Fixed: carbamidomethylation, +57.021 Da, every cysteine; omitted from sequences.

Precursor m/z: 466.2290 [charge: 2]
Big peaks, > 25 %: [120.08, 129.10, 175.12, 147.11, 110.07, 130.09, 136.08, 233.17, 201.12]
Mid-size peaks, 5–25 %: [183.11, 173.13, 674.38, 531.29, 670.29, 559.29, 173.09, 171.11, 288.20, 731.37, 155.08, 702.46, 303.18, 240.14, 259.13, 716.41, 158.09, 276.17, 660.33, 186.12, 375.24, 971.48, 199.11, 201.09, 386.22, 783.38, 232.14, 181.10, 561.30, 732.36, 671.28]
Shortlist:
- EAAENELR (prob. 0.99)
PTMs: none | Monoisotopic mass: 930.4407 Da | Matched intensity: 17% | Bond coverage: 5 of 7 | Protein: Isoform 3 of Dystonin (DST, Q03001-3) | Observed mass: 930.443 Da
Peak labels:
158.09,y1-NH3
173.09,a2
175.12,y1
201.09,b2
288.20,y2
531.29,y4
660.33,y5
731.37,y6

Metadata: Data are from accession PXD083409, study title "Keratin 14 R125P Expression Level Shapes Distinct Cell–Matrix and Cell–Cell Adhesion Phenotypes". Sample origin: Homo sapiens. Experimental condition: material: integrin adhesion complexes from keratinocytes; time: 72 h culture; extract: DTBP-crosslinked integrin adhesion complex isolation, in-gel trypsin digestion. Peptides were generated by digestion with trypsin. Instrument | Q Exactive HF.